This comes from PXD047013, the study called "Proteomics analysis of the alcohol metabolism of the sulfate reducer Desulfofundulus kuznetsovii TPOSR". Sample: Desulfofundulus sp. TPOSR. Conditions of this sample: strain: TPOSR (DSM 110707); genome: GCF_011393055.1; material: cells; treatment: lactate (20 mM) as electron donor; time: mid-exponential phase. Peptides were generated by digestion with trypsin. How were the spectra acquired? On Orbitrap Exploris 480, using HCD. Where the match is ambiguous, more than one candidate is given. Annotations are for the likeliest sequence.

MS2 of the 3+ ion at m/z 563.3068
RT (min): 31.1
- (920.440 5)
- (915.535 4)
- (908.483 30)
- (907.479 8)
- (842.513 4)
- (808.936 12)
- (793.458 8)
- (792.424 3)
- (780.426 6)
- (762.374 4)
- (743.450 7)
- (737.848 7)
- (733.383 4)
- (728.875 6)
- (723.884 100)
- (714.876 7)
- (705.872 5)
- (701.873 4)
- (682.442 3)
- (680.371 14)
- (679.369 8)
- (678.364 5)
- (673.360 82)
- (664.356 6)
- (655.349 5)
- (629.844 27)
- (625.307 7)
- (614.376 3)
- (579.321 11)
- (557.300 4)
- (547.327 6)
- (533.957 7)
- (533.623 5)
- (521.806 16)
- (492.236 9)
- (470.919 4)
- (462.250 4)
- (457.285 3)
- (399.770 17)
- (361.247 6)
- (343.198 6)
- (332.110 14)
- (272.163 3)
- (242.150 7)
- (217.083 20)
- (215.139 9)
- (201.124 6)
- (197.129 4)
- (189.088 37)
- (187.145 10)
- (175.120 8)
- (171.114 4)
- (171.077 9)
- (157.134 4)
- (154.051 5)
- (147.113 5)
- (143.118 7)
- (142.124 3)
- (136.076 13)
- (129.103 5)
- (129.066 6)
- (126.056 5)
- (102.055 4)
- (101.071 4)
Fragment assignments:
- y1, 175.120
- y7^2, 399.770
- y8^2, 457.285
- y9^2, 521.806
- y10^2, 579.321
- y11^2, 629.844
- y12^2, 673.360
- y13^2, 723.884
- y14^2, 780.426
- y15^2, 808.936
- b2, 129.066
- b3, 242.150
- b4, 343.198
- y6-NH3, 682.442
- y12-H2O^2, 664.356
- y13-H2O^2, 714.876
- a2, 101.071
- precursor-H2O^3, 557.300
- internal-GL-CO, 143.118
- internal-TS-H2O, 171.077
- internal-GL, 171.114
- internal-LT-CO, 187.145
- internal-TS, 189.088
- internal-LT-H2O, 197.129
- internal-LT, 215.139
- internal-TD, 217.083
- internal-GLT, 272.163
- immonium E, 102.055
Proposed peptides:
1) AGLTSTDEDVAALLRR | very high, 99%
Mods: none | Elemental formula: C70H122N22O26 | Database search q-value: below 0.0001 | Protein match: GTPase Der (der, A0A1M6HI65) | Position in protein: 95-110